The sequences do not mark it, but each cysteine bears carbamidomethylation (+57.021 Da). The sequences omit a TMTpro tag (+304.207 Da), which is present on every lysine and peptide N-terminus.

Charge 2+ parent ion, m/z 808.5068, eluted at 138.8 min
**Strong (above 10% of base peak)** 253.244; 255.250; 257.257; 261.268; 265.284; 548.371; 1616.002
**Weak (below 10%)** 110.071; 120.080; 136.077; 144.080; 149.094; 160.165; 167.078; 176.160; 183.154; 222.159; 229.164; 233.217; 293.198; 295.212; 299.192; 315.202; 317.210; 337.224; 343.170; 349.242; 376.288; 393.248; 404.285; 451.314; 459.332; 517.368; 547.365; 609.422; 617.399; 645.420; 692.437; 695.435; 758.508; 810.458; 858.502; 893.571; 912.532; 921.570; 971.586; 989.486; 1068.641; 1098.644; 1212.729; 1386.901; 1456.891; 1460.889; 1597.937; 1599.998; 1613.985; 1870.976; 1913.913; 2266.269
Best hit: VIQIYFPK, high
Theoretical neutral mass: 1614.9994 Da | Protein match: 28S ribosomal protein S22, mitochondrial (Mrps22, G3GSW2) | Taxon: Cricetulus griseus | Residues the ladder does not order: none
Assigned peaks:
120.080 imm. F
136.077 imm. Y
376.288 a1
404.285 b1
451.314 y1
517.368 b2
548.371 y2
645.420 b3
695.435 y3
758.508 b4
858.502 y4
893.571 a5
921.570 b5
971.586 y5
1068.641 b6
1212.729 y7
1616.002 precursor

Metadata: Taxonomy: Cricetulus griseus. Sample conditions: run type: fraction series; strain: CHO-K1 GS; material: cells; extract: tryptic peptides, high pH reversed-phase fraction; fraction: fraction 4. Enzyme: trypsin. Data acquired on timsTOF Pro.